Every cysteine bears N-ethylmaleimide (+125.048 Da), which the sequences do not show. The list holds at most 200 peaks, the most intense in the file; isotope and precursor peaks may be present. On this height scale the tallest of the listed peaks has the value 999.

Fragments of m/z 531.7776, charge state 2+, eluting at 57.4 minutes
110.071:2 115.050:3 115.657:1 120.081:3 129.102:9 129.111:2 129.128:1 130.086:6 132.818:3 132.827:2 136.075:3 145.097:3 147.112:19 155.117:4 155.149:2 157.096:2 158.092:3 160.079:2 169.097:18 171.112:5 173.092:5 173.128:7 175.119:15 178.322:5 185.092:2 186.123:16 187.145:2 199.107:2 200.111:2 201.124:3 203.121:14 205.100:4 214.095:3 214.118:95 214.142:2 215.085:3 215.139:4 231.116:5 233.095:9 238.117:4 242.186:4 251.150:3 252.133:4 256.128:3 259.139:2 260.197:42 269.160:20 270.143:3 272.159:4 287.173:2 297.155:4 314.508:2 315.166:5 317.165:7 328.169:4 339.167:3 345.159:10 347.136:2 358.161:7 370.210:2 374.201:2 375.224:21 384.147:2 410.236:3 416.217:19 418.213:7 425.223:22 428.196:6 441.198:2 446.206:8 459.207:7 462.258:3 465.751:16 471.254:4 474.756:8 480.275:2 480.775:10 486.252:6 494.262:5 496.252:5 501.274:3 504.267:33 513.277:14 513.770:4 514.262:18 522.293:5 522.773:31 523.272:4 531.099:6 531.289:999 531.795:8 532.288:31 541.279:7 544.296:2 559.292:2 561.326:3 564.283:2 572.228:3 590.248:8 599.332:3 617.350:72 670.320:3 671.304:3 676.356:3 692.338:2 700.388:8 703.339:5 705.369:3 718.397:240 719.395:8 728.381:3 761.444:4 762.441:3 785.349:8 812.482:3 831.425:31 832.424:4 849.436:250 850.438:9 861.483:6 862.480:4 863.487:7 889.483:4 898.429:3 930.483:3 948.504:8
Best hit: GGVMTLEDLK
Confidence: 0.99
Other candidates: none in contention
Theoretical neutral mass: 1061.5427 Da
Intensity explained: 45%
Bonds covered: 8 of 9
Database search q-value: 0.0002
Residues whose order the peaks leave open: none
Fragment ions: 115.050 [b2] | 129.102 [y1-H2O] | 130.086 [y1-NH3] | 147.112 [y1] | 157.096 [internal GV] | 186.123 [a3] | 187.145 [internal TL-CO] | 203.121 [internal VM-CO] | 205.100 [internal MT-CO] | 214.118 [b3] | 215.085 [internal MT-H2O] | 215.139 [internal TL] | 231.116 [internal VM] | 233.095 [internal MT] | 242.186 [y2-H2O] | 260.197 [y2] | 317.165 [a4] | 345.159 [b4] | 358.161 [internal LED] | 375.224 [y3] | 416.217 [y7-H2O++] | 418.213 [a5] | 425.223 [y7++] | 428.196 [b5-H2O] | 446.206 [b5] | 459.207 [internal TLED] | 465.751 [y8-H2O++] | 474.756 [y8++] | 486.252 [y4-H2O] | 494.262 [y9-H2O++] | 504.267 [y4] | 522.773 [parent-H2O++] | 523.272 [parent-H2O++ iso1] | 541.279 [b6-H2O] | 559.292 [b6] | 617.350 [y5] | 670.320 [b7-H2O] | 700.388 [y6-H2O] | 718.397 [y6] | 719.395 [y6 iso1] | 785.349 [b8-H2O] | 831.425 [y7-H2O] | 832.424 [y7-H2O iso1] | 849.436 [y7] | 850.438 [y7 iso1] | 898.429 [b9-H2O] | 948.504 [y8]

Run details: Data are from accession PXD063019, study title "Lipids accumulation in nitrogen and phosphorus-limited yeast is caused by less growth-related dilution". Species in the dataset: Yarrowia lipolytica and Rhodotorula toruloides. Sample details: strain: IFO0880; material: cells; method: label-free data-dependent acquisition, Orbitrap Fusion Lumos. Digested with trypsin. The technique used to fragment the peptides was HCD.